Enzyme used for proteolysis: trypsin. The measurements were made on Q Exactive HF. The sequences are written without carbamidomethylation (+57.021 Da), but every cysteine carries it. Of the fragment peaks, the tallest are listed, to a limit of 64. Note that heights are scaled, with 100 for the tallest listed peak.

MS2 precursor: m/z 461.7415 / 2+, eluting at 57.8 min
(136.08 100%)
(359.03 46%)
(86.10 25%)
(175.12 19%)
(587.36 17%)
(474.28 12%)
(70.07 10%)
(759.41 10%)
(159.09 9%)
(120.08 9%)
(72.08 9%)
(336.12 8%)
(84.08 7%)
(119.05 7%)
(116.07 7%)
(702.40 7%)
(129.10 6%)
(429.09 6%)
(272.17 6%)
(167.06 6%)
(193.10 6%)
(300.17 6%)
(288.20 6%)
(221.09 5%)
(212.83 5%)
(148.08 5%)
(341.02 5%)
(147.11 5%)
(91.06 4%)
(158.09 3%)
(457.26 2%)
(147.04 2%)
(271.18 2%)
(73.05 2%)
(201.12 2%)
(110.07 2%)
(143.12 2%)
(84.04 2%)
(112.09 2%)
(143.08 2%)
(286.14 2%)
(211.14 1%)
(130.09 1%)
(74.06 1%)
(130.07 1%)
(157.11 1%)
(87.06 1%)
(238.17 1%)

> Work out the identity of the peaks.
* 175.12 = y1
* 288.20 = y2
* 474.28 = y3
* 587.36 = y4
* 702.40 = y5
* 759.41 = y6
* 221.09 = b2
* 336.12 = b3
* 157.11 = y1-H2O
* 158.09 = y1-NH3
* 271.18 = y2-NH3
* 457.26 = y3-NH3
* 193.10 = a2
* 272.17 = internal IW-CO
* 286.14 = internal GDI
* 300.17 = internal IW
* 86.10 = imm L/I
* 112.09 = imm R-NH3
* 136.08 = imm Y
* 159.09 = imm W

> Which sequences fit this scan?
YGDIWLR, probability 99%

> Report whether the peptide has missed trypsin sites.
It has none.

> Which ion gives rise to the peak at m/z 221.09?
m/z 221.09 represents b2, namely the first 2 residues (YG), charge 1+.